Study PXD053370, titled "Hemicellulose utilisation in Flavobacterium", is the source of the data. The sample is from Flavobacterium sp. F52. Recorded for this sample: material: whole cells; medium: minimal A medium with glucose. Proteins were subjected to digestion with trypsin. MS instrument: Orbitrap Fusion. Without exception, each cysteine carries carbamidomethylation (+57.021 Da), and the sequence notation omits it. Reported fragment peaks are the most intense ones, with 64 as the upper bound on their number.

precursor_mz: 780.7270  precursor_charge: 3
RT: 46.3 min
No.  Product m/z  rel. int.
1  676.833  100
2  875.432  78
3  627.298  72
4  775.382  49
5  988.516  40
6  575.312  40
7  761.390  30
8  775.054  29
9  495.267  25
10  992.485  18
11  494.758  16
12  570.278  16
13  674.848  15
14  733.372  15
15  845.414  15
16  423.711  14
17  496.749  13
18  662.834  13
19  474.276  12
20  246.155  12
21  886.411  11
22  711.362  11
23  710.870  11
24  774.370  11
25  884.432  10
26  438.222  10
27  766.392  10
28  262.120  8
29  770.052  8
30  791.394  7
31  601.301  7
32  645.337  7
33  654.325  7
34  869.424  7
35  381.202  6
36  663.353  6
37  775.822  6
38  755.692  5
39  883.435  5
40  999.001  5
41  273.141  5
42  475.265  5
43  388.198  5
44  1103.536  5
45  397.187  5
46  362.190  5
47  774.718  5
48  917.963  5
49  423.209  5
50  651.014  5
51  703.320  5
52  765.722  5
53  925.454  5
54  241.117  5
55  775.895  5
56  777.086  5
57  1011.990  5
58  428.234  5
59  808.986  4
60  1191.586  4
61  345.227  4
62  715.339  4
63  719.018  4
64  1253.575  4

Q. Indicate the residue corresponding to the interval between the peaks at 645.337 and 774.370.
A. With a residue mass of 129.043, glutamate (E) matches the gap of 129.033.

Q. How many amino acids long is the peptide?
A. A total of 19 residues.

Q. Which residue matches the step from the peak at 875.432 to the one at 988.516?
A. A residue mass of 113.084, that of leucine or isoleucine (L/I), matches the observed gap of 113.084.

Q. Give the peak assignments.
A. y2 (246.16), y3 (345.23), y4 (474.28), y5 (575.31), y6 (761.39), y6 2+ (381.20), y7 (875.43), y7 2+ (438.22), y8 (988.52), y8 2+ (494.76), y11 2+ (674.85), b5 (645.34), b6 (774.37), b7 (845.41), b7 2+ (423.21), b8 (992.49), b8 2+ (496.75), b9 2+ (570.28), b10 (1253.58), b10 2+ (627.30), b11 2+ (676.83), b12 2+ (733.37), b14 2+ (883.44), y13-NH3 2+ (775.38), b15-NH3 2+ (925.45), prec-H2O 3+ (774.72), prec-NH3 3+ (775.05), int. FN (262.12)

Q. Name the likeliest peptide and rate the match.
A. RPDYIEAFFNVINWTEVAR
Assignment confidence: secure, 99%
Lower-ranked matches: none

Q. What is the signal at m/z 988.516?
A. m/z 988.516, ion y8, the last 8 residues (INWTEVAR), charge 1+.

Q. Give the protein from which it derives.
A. Superoxide dismutase (NU08_0729, A0A444W2F7, Flavobacterium anhuiense), residues 179 to 197; the same sequence is also encoded elsewhere (other genes: 1).